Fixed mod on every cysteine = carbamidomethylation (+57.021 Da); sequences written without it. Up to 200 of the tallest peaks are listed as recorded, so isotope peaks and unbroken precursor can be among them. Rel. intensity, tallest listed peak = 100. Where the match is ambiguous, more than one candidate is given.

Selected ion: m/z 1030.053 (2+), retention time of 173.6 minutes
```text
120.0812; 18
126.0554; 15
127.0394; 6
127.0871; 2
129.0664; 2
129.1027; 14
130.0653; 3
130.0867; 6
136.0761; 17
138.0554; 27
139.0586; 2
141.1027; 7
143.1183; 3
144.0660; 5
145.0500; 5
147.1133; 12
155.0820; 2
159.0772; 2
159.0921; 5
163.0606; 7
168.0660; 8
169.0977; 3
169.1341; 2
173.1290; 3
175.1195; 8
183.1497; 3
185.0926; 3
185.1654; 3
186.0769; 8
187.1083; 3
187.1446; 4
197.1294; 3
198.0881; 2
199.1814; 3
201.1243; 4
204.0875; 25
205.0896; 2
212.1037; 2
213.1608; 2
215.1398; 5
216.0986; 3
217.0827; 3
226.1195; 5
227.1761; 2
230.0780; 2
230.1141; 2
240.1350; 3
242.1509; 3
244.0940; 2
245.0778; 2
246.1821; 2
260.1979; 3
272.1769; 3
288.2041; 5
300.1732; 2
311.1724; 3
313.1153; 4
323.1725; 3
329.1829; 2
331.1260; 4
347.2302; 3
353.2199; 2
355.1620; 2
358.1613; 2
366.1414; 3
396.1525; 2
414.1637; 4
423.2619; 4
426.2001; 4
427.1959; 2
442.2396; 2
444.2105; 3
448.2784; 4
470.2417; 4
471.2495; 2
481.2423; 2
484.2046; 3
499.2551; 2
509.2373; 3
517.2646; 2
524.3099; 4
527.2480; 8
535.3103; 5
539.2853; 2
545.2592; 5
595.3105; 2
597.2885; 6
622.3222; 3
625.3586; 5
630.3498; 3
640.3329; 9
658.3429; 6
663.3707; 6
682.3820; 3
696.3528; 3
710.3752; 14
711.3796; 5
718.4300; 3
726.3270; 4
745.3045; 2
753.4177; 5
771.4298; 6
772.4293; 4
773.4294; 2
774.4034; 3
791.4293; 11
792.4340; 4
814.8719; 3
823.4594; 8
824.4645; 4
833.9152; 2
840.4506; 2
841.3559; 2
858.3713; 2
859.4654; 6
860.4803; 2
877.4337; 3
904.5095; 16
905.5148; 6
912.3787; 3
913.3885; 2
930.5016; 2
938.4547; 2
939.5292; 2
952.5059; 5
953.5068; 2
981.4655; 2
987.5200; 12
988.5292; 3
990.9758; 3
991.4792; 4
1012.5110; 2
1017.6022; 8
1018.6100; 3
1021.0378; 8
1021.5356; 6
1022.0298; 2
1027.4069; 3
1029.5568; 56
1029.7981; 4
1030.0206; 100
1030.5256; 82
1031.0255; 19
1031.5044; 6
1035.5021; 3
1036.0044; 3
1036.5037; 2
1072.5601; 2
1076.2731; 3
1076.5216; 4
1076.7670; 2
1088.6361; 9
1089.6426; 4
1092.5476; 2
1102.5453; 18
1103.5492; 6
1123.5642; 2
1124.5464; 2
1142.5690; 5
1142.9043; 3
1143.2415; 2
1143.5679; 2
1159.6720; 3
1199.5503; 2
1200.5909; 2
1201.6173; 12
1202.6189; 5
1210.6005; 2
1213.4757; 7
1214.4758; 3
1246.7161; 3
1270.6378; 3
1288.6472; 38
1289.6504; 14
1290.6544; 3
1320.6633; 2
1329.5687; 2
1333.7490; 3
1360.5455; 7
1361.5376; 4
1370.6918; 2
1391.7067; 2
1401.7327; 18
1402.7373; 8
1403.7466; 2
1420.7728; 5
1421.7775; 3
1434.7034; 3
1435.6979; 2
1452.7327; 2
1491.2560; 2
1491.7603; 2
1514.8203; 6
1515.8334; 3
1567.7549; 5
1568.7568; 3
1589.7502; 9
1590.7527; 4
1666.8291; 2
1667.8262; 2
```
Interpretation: LTDGGTLLSVDGASFTTYLK
Match confidence: 0.99
Mods: none
Formula: C92H147N21O32
Matched intensity: 29%
Backbone bonds with an ion: 15 of 19
Observed mass: 2058.091 Da
Labelled peaks:
120.0812 imm(F)
129.1027 y1-H2O
130.0867 y1-NH3
136.0761 imm(Y)
147.1133 y1
187.1446 a2
197.1294 b2-H2O
198.0881 int(GGT-H2O)
215.1398 b2
216.0986 int(GGT)
230.0780 int(DGG)
244.0940 int(DGA)
260.1979 y2
329.1829 int(GGTL)
331.1260 int(TDGG)
423.2619 y3
426.2001 b5-H2O
444.2105 b5
517.2646 a6
524.3099 y4
527.2480 b6-H2O
545.2592 b6
625.3586 y5
630.3498 a7
640.3329 b7-H2O
658.3429 b7
753.4177 b8-H2O
771.4298 b8
772.4293 b8 M+1
773.4294 b8 M+2
840.4506 b9-H2O
859.4654 y7
930.5016 y8
987.5200 y9
988.5292 y9 M+1
1021.0378 parent-H2O^2
1021.5356 parent-H2O^2 M+1
1022.0298 parent-H2O^2 M+2
1072.5601 b11
1102.5453 y10
1103.5492 y10 M+1
1201.6173 y11
1202.6189 y11 M+1
1270.6378 y12-H2O
1288.6472 y12
1289.6504 y12 M+1
1290.6544 y12 M+2
1401.7327 y13
1402.7373 y13 M+1
1403.7466 y13 M+2
1514.8203 y14
1515.8334 y14 M+1

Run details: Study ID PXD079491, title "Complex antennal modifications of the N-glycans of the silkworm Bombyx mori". The material is from Bombyx mori. Digested with trypsin. Acquisition details: instrument Q Exactive HF, fragmentation HCD.